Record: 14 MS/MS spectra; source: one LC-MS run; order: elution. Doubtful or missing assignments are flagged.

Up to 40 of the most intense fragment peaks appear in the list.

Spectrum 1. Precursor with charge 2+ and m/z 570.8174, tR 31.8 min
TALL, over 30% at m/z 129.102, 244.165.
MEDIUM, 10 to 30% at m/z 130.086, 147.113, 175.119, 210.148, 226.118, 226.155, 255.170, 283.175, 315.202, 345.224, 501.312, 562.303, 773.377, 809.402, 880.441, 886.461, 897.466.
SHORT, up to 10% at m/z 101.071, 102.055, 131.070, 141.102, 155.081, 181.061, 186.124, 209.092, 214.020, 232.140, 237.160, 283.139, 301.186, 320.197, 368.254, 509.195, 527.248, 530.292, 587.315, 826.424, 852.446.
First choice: KGPEVDISAPK
Confidence in the match: confident
Other contenders: none close
Chemical formula: C50H85N13O17
Mass error: +1.4 ppm
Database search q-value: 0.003
Observed mass: 1139.620 Da
Peptide ends: one end was not made by the enzyme
Fragment ions: 102.055 (E immonium) | 129.102 (y1-H2O) | 130.086 (y1-NH3) | 147.113 (y1) | 155.081 (internal-GP) | 186.124 (b2) | 226.155 (y2-H2O) | 244.165 (y2) | 283.175 (b3) | 315.202 (y3) | 562.303 (parent-NH3++) | 809.402 (b8-NH3) | 826.424 (b8) | 880.441 (b9-NH3) | 897.466 (b9)

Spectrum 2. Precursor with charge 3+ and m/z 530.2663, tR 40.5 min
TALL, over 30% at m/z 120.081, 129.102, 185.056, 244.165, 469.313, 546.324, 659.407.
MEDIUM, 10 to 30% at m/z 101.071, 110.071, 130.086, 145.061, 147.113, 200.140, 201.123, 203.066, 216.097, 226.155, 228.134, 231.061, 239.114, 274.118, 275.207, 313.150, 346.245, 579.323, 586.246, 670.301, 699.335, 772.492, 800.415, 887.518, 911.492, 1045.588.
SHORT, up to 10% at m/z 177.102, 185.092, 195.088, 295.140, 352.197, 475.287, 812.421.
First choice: DDPSQSAN[Deamidated]LLAEAKK isolated at M+1
Confidence in the match: probable
Other contenders: none close
Chemical formula: C66H110N18O27
Observed mass: 1587.777 Da (M+1 peak)
Fragment ions: 101.071 (Q immonium) | 129.102 (y1-H2O) | 130.086 (y1-NH3) | 147.113 (y1) | 203.066 (a2) | 231.061 (b2) | 275.207 (y2) | 295.140 (internal-PSQ-H2O) | 313.150 (internal-PSQ) | 346.245 (y3) | 475.287 (y4) | 546.324 (y5) | 586.246 (internal-PSQSAN[Deamidated]) | 659.407 (y6) | 772.492 (y7) | 887.518 (y8) | 1045.588 (y10)

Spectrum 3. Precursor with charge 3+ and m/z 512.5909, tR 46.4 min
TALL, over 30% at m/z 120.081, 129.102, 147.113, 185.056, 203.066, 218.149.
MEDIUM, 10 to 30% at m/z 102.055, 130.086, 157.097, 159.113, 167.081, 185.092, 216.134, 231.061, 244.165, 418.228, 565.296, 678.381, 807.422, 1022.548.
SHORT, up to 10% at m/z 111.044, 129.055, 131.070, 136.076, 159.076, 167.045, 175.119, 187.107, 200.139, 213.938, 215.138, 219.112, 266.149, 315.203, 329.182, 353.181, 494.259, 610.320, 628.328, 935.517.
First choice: DDPSVSKEIFAEAK
Confidence in the match: likely
Other contenders: none close
Observed mass: 1534.751 Da
Fragment ions: 102.055 (E immonium) | 120.081 (F immonium) | 129.102 (y1-H2O) | 130.086 (y1-NH3) | 147.113 (y1) | 157.097 (internal-PS-CO) | 159.113 (internal-SV-CO) | 167.081 (internal-PS-H2O) | 185.092 (internal-PS) | 187.107 (internal-SV) | 200.139 (y2-H2O) | 203.066 (a2) | 216.134 (internal-SK) | 218.149 (y2) | 219.112 (internal-FA) | 231.061 (b2) | 315.203 (internal-VSK) | 329.182 (y3-H2O) | 418.228 (y4) | 565.296 (y5) | 628.328 (internal-PSVSKE) | 678.381 (y6) | 807.422 (y7) | 935.517 (y8) | 1022.548 (y9)

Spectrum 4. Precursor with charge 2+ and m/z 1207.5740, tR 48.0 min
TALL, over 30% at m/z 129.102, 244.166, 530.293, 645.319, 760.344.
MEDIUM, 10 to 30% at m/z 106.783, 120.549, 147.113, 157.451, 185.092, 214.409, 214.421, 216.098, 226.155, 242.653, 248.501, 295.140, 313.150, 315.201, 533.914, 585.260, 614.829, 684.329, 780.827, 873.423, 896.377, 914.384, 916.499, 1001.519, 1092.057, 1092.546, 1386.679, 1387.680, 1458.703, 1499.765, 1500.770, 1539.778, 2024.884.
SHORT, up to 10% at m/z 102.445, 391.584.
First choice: DDPSQSANVLGEAQKLN[Deamidated]DSQAPK isolated at M+1
Confidence in the match: probable
Other contenders: none close
Chemical formula: C99H161N29O41
Observed mass: 2413.133 Da (M+1 peak)
Fragment ions: 129.102 (y1-H2O) | 147.113 (y1) | 185.092 (internal-PS) | 216.098 (internal-SQ) | 226.155 (y2-H2O) | 244.166 (y2) | 295.140 (internal-PSQ-H2O) | 313.150 (internal-PSQ) | 315.201 (y3) | 530.293 (y5) | 585.260 (internal-PSQSAN) | 645.319 (y6) | 760.344 (y7) | 873.423 (y8) | 896.377 (b9-H2O) | 914.384 (b9) | 1001.519 (y9) | 1092.057 (y21++) | 1386.679 (y13) | 1387.680 (y13 isotope) | 1499.765 (y14) | 1500.770 (y14 isotope)

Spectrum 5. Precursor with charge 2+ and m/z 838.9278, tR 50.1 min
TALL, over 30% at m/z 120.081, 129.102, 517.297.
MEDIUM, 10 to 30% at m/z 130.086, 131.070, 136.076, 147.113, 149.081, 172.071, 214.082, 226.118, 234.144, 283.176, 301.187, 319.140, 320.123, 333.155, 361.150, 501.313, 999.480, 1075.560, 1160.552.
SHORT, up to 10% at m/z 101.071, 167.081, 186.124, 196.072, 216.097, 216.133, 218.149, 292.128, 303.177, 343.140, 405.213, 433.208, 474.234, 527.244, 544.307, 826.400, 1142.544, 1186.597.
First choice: [Acetyl]-NGFIQSLKDDPSVSK
Confidence in the match: likely
Other contenders: none close
Observed mass: 1675.841 Da
Fragment ions: 101.071 (Q immonium) | 120.081 (F immonium) | 129.102 (y1-H2O) | 130.086 (y1-NH3) | 147.113 (y1) | 196.072 (b2-H2O) | 214.082 (b2) | 216.097 (internal-QS) | 216.133 (y2-H2O) | 234.144 (y2) | 333.155 (a3) | 343.140 (b3-H2O) | 361.150 (b3) | 474.234 (b4) | 517.297 (y5) | 1075.560 (y10) | 1142.544 (b10-H2O) | 1160.552 (b10) | 1186.597 (y11-NH3)

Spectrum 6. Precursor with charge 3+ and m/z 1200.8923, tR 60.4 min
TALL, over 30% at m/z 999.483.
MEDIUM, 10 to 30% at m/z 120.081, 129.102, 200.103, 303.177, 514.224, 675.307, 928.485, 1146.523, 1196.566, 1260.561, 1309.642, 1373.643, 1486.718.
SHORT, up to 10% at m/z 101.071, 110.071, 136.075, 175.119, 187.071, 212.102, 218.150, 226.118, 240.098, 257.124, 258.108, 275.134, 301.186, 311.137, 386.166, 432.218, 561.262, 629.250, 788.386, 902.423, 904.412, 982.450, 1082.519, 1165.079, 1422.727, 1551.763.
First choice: ADAQQN[Deamidated]KFNKDQQSAFYEILNM[Oxidation]PNLNEEQR
Confidence in the match: probable
Other contenders: none close
Chemical formula: C153H234N44O55S
Mass error: -1.0 ppm
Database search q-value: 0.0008
Observed mass: 3599.655 Da
Fragment ions: 101.071 (Q immonium) | 120.081 (F immonium) | 136.075 (Y immonium) | 175.119 (y1) | 187.071 (b2) | 200.103 (internal-AQ) | 212.102 (internal-PN) | 240.098 (b3-H2O) | 257.124 (internal-QQ) | 258.108 (b3) | 303.177 (y2) | 311.137 (internal-FY) | 386.166 (b4) | 432.218 (y3) | 514.224 (b5) | 561.262 (y4) | 629.250 (b6) | 675.307 (y5) | 788.386 (y6) | 902.423 (y7) | 904.412 (b8) | 982.450 (y8-NH3) | 999.483 (y8) | 1082.519 (y9-CH4SO) | 1146.523 (y9) | 1196.566 (y10-CH4SO) | 1260.561 (y10) | 1309.642 (y11-CH4SO) | 1373.643 (y11) | 1422.727 (y12-CH4SO) | 1486.718 (y12) | 1551.763 (y13-CH4SO)

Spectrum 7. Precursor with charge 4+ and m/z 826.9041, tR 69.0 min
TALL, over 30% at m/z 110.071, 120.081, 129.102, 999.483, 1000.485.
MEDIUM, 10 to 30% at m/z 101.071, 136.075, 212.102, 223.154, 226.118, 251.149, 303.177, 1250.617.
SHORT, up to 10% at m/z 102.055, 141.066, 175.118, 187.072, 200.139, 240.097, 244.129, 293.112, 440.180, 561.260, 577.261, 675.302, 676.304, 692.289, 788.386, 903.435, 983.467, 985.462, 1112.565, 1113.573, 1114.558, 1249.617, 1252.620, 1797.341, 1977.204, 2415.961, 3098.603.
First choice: ADN[Deamidated]KFN[Deamidated]KEQQNAFYEILHLPNLNEEQR
Confidence in the match: likely
Other contenders: ADN[Deamidated]KFNKEQQNAFYEILHLPNLNEEQR isolated at M+1 [unlikely]
Observed mass: 3303.587 Da
Fragment ions (top candidate): 101.071 (Q immonium) | 102.055 (E immonium) | 110.071 (H immonium) | 120.081 (F immonium) | 136.075 (Y immonium) | 175.118 (y1) | 187.072 (b2) | 212.102 (internal-PN) | 223.154 (internal-LH-CO) | 244.129 (internal-N[Deamidated]K) | 251.149 (internal-LH) | 293.112 (internal-YE) | 303.177 (y2) | 440.180 (internal-FYE) | 561.260 (y4) | 577.261 (b5) | 675.302 (y5) | 692.289 (b6) | 788.386 (y6) | 999.483 (y8) | 1000.485 (y8 isotope) | 1112.565 (y9) | 1113.573 (y9 isotope) | 1114.558 (y18++) | 1249.617 (y10)

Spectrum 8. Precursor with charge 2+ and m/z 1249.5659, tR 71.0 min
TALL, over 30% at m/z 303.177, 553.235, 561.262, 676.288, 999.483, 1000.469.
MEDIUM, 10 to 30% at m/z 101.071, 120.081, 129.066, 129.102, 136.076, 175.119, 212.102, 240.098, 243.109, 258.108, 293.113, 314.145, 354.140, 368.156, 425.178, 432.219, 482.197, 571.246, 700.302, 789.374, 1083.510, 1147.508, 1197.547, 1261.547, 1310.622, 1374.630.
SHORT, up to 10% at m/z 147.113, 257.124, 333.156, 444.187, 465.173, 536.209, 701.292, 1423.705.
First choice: EQQNAFYEILNM[Oxidation]PNLN[Deamidated]EEQR isolated at M+1
Confidence in the match: probable
Other contenders: none close
Chemical formula: C106H161N29O39S
Observed mass: 2497.117 Da (M+1 peak)
Fragment ions: 101.071 (Q immonium) | 120.081 (F immonium) | 136.076 (Y immonium) | 175.119 (y1) | 212.102 (internal-PN) | 240.098 (b2-H2O) | 243.109 (internal-QN) | 257.124 (internal-QQ) | 258.108 (b2) | 293.113 (internal-YE) | 303.177 (y2) | 314.145 (internal-QNA) | 333.156 (internal-NAF) | 368.156 (b3-H2O) | 432.219 (y3) | 482.197 (b4-H2O) | 553.235 (b5-H2O) | 561.262 (y4) | 571.246 (b5) | 676.288 (y5) | 700.302 (b6-H2O) | 701.292 (b6-NH3) | 789.374 (y6) | 1000.469 (y8) | 1083.510 (y9-CH4SO) | 1147.508 (y9) | 1197.547 (y10-CH4SO) | 1261.547 (y10) | 1374.630 (y11)

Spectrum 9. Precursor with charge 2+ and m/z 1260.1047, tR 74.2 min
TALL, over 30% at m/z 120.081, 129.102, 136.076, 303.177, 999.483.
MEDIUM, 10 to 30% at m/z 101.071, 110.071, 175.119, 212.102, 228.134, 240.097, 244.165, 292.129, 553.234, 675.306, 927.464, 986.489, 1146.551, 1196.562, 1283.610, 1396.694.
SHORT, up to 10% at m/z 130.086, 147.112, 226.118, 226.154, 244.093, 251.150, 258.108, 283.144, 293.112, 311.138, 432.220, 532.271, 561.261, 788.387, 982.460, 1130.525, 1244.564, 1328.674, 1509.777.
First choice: EQQNAFYEILHFPNLNEEQR
Confidence in the match: likely
Other contenders: none close
Observed mass: 2518.195 Da
Fragment ions: 101.071 (Q immonium) | 110.071 (H immonium) | 120.081 (F immonium) | 136.076 (Y immonium) | 175.119 (y1) | 212.102 (internal-PN) | 228.134 (internal-NL) | 240.097 (b2-H2O) | 244.093 (internal-NE) | 251.150 (internal-LH) | 258.108 (b2) | 283.144 (internal-FY-CO) | 293.112 (internal-YE) | 303.177 (y2) | 311.138 (internal-FY) | 432.220 (y3) | 553.234 (b5-H2O) | 561.261 (y4) | 675.306 (y5) | 788.387 (y6) | 982.460 (y8-NH3) | 999.483 (y8) | 1146.551 (y9) | 1283.610 (y10) | 1396.694 (y11) | 1509.777 (y12)

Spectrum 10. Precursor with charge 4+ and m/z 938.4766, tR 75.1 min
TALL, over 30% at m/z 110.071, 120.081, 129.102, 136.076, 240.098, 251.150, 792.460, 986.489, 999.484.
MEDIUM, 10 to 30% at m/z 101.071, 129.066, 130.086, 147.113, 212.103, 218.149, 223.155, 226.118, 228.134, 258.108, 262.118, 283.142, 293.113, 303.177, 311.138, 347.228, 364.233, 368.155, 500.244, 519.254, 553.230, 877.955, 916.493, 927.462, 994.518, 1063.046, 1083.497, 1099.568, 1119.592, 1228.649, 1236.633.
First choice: FNKEQQNAFYEILHLPNLTEEQRN[Deamidated]GFIQSLK isolated at M+1
Confidence in the match: possible
Other contenders: FNKEQQN[Deamidated]AFYEILHLPNLTEEQRN[Deamidated]GFIQSLK [unlikely]; FNKEQQ[Deamidated]NAFYEILHLPNLTEEQRN[Deamidated]GFIQSLK [unlikely]
Observed mass: 3749.877 Da (M+1 peak)
Fragment ions (top candidate): 101.071 (Q immonium) | 110.071 (H immonium) | 120.081 (F immonium) | 129.102 (y1-H2O) | 130.086 (y1-NH3) | 136.076 (Y immonium) | 147.113 (y1) | 262.118 (b2) | 347.228 (y3) | 364.233 (internal-ILH) | 500.244 (internal-NKEQ) | 519.254 (b4) | 792.460 (y7) | 994.518 (y17++) | 1063.046 (y18++) | 1119.592 (y19++)

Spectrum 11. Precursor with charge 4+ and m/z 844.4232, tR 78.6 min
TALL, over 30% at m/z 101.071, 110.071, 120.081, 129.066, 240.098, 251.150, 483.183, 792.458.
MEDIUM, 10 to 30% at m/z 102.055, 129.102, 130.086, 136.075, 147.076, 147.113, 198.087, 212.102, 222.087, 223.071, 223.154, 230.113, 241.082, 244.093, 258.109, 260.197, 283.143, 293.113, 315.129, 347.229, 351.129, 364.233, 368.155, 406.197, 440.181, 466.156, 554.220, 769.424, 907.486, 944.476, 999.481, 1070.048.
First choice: EQQN[Deamidated]AFYEILHLPNLNEEQRN[Deamidated]GFIQSLK
Confidence in the match: possible
Other contenders: EQQNAFYEILHLPNLNEEQRN[Deamidated]GFIQSLK isolated at M+1 [unlikely]
Observed mass: 3373.664 Da
Fragment ions (top candidate): 101.071 (Q immonium) | 102.055 (a1) | 110.071 (H immonium) | 120.081 (F immonium) | 129.102 (y1-H2O) | 130.086 (y1-NH3) | 136.075 (Y immonium) | 147.113 (y1) | 212.102 (internal-PN) | 223.154 (internal-LH-CO) | 230.113 (a2) | 240.098 (b2-H2O) | 241.082 (b2-NH3) | 244.093 (internal-QN[Deamidated]) | 251.150 (internal-LH) | 258.109 (b2) | 260.197 (y2) | 293.113 (internal-YE) | 315.129 (internal-QN[Deamidated]A) | 347.229 (y3) | 364.233 (internal-ILH) | 368.155 (b3-H2O) | 406.197 (internal-YEI) | 440.181 (internal-FYE) | 483.183 (b4-H2O) | 554.220 (b5-H2O) | 792.458 (y7) | 907.486 (y8) | 944.476 (y16++)

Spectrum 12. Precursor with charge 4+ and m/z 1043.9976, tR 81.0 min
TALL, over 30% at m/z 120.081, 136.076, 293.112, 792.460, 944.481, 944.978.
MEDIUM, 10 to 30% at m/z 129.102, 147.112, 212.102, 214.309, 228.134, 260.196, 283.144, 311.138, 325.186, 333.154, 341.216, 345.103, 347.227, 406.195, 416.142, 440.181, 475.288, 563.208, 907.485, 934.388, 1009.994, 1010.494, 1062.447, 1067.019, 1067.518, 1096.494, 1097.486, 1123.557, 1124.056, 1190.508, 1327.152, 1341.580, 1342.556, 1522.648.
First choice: ADN[Deamidated]NFNKEQQNAFYEILNMPNLNEEQRN[Deamidated]GFIQSLK
Confidence in the match: possible
Other contenders: ADNN[Deamidated]FNKEQQNAFYEILNMPNLNEEQRN[Deamidated]GFIQSLK [possible]
Observed mass: 4171.961 Da
Fragment ions (top candidate): 120.081 (F immonium) | 129.102 (y1-H2O) | 136.076 (Y immonium) | 147.112 (y1) | 212.102 (internal-PN) | 228.134 (internal-LN) | 260.196 (y2) | 283.144 (internal-FY-CO) | 293.112 (internal-YE) | 311.138 (internal-FY) | 325.186 (internal-PNL) | 333.154 (internal-NAF) | 341.216 (internal-ILN) | 345.103 (internal-DN[Deamidated]N) | 347.227 (y3) | 406.195 (internal-YEI) | 416.142 (b4) | 440.181 (internal-FYE) | 475.288 (y4) | 563.208 (b5) | 792.460 (y7) | 907.485 (y8) | 934.388 (b8) | 944.481 (y16++) | 944.978 (y16++ isotope) | 1009.994 (y17++) | 1010.494 (y17++ isotope) | 1062.447 (b9) | 1067.019 (y18++) | 1067.518 (y18++ isotope) | 1123.557 (y19++) | 1124.056 (y19++ isotope) | 1190.508 (b10) | 1522.648 (b13)

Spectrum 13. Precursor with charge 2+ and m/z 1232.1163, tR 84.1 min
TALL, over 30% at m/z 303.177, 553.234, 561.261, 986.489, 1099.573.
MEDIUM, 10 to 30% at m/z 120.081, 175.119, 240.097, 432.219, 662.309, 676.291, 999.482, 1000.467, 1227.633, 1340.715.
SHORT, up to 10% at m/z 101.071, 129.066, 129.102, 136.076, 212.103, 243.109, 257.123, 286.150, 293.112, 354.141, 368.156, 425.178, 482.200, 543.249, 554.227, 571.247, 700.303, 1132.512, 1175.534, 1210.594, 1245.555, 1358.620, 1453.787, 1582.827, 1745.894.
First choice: EQQNAFYEILQLPNLTEEQR
Confidence in the match: likely
Other contenders: none close
Observed mass: 2462.218 Da
Fragment ions: 101.071 (Q immonium) | 120.081 (F immonium) | 136.076 (Y immonium) | 175.119 (y1) | 212.103 (internal-PN) | 240.097 (b2-H2O) | 243.109 (internal-QN) | 257.123 (internal-QQ) | 286.150 (y2-NH3) | 293.112 (internal-YE) | 303.177 (y2) | 368.156 (b3-H2O) | 432.219 (y3) | 482.200 (b4-H2O) | 543.249 (y4-H2O) | 553.234 (b5-H2O) | 561.261 (y4) | 571.247 (b5) | 662.309 (y5) | 700.303 (b6-H2O) | 986.489 (y8) | 1099.573 (y9) | 1210.594 (y10-NH3) | 1227.633 (y10) | 1340.715 (y11) | 1453.787 (y12) | 1745.894 (y14)

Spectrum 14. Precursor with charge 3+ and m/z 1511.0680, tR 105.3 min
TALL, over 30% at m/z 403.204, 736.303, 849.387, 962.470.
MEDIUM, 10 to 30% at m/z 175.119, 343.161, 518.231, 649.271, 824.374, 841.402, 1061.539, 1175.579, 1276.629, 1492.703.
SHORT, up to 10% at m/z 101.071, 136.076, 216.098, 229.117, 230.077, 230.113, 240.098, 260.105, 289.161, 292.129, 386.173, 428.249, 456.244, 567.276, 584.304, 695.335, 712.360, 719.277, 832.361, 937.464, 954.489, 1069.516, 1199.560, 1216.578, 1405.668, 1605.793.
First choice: VDSLTQEIDFLQQLFEM[Oxidation]ELSQVQTNVSDTNVILSMDNNR isolated at M+1
Confidence in the match: likely
Other contenders: VDSLTQEIDFLQQLFEM[Oxidation]ELSQVQTN[Deamidated]VSDTNVILSMDNNR [unlikely]
Observed mass: 4530.182 Da (M+1 peak)
Fragment ions (top candidate): 101.071 (Q immonium) | 175.119 (y1) | 216.098 (internal-SQ) | 229.117 (internal-ID) | 230.077 (internal-DN) | 230.113 (internal-TQ) | 289.161 (y2) | 386.173 (y3-NH3) | 403.204 (y3) | 428.249 (internal-LSQV) | 518.231 (y4) | 649.271 (y5) | 719.277 (y6-NH3) | 736.303 (y6) | 832.361 (y7-NH3) | 849.387 (y7) | 962.470 (y8) | 1061.539 (y9) | 1175.579 (y10) | 1276.629 (y11)

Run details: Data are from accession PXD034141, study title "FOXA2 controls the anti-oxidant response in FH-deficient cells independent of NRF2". The sample under study is from Mus musculus. The digestion used trypsin. Mass spectrometer Q Exactive HF, fragmentation HCD.